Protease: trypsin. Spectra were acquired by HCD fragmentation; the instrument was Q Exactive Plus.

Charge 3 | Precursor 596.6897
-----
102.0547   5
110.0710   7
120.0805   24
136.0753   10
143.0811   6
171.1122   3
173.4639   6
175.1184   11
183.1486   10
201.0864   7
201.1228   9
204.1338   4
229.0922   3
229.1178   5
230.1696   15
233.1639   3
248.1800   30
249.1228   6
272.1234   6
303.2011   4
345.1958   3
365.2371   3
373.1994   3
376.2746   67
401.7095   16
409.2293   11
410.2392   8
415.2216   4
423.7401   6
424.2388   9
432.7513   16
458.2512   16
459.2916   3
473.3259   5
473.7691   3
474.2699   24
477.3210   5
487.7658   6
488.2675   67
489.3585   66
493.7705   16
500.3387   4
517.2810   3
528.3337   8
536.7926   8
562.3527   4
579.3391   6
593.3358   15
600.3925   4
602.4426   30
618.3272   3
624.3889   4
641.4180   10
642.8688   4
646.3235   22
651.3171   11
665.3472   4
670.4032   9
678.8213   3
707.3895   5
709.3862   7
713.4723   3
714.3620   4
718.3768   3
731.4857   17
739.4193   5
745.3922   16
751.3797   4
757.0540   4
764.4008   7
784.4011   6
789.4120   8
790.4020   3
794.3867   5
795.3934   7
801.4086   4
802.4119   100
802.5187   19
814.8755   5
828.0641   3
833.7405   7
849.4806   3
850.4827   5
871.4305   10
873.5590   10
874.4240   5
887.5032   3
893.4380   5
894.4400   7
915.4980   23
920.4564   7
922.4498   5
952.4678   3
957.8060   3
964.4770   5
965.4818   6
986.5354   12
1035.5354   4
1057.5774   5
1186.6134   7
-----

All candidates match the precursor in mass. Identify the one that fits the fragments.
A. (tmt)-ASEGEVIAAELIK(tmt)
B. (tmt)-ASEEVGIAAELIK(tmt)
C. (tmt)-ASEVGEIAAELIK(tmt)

Choice B, (tmt)-ASEEVGIAAELIK(tmt).

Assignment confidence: high
Labelled peaks:
  802.4119 b6
  376.2746 y1
  489.3585 y2
  602.4426 y3
  915.4980 b7
  646.3235 b4
  802.5187 y5
  731.4857 y4
  745.3922 b5
  230.1696 tag ion
  986.5354 b8
  873.5590 y6
  1186.6134 b10
  272.1234 int. AAE
  784.4011 b6-H2O
  102.0547 imm E
  1057.5774 b9
  618.3272 a4
  887.5032 a7
  713.4723 y4-H2O
  517.2810 b3